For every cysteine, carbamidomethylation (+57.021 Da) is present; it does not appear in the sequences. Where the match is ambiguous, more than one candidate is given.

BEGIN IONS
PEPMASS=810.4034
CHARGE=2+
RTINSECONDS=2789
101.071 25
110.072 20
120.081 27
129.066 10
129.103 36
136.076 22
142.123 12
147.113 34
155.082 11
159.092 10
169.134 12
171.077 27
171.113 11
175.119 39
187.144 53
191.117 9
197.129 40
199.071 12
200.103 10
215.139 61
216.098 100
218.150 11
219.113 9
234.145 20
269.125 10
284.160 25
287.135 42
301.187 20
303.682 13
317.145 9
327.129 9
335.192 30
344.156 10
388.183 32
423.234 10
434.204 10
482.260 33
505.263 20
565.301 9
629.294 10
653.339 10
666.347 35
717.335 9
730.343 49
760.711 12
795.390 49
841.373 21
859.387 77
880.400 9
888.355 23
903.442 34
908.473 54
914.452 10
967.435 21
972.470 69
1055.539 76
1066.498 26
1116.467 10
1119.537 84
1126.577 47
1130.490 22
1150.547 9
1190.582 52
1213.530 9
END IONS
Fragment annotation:
147.113 y1
234.145 y2
335.192 y3
482.260 y4
629.294 y5
730.343 y6
859.387 y7
972.470 y8
1119.537 y9
1190.582 y10
215.139 b2
129.103 y1-H2O
565.301 y5-CH4SO
666.347 y6-CH4SO
795.390 y7-CH4SO
841.373 y7-H2O
908.473 y8-CH4SO
1055.539 y9-CH4SO
1126.577 y10-CH4SO
197.129 b2-H2O
284.160 b3-H2O
187.144 a2
269.125 internal SQA-H2O
287.135 internal SQA
317.145 internal TSQ
388.183 internal TSQA
434.204 internal SQAF
101.071 immonium Q
120.081 immonium F
Suggested sequence: LTSQAFIETM[+15.9949]FTSK (prob. 0.99)
Mods: oxidation on M10 | Formula: C72H114N16O24S | Monoisotopic mass: 1618.7913 Da | Precursor mass error: +0.6 ppm | Explained intensity: 65% | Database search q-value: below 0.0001 | Protein's organism: Homo sapiens | Precursor neutral mass: 1618.792 Da | Order not shown by the fragments: L1-T2, S3-Q4

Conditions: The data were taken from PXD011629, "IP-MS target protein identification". Recorded for this sample: material: SDS-PAGE gel band of immunoprecipitate; treatment: immunoprecipitation with monoclonal antibody; extract: antibody pull-down, in-gel digest. Enzymatic digestion was performed using trypsin. The method of fragmentation was HCD.